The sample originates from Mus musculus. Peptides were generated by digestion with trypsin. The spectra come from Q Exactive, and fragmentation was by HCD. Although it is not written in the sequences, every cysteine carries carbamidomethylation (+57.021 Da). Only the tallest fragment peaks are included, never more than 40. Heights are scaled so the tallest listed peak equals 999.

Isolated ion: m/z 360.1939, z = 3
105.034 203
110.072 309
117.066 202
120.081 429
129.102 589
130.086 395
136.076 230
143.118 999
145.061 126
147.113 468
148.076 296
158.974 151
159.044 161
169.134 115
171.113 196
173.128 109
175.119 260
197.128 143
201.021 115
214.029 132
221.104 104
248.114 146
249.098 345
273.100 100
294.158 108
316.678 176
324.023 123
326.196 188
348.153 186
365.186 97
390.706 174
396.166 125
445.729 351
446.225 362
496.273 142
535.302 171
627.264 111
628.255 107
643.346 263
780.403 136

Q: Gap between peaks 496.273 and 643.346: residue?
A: The peaks are 147.073 apart, matching phenylalanine (F) with residue mass 147.068.

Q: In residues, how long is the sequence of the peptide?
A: It has 9 residues.

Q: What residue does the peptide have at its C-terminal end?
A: Lysine (K)

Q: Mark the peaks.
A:
m/z 110.072: immonium H
m/z 120.081: immonium F
m/z 129.102: y1-H2O
m/z 130.086: y1-NH3
m/z 136.076: immonium Y
m/z 143.118: a2
m/z 147.113: y1
m/z 171.113: b2
m/z 390.706: y6++
m/z 445.729: y7-H2O++
m/z 446.225: y7-NH3++
m/z 496.273: y4
m/z 643.346: y5
m/z 780.403: y6

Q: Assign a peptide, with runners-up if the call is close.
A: AVQHFYSVK
Certainty: 99%
Other contenders: none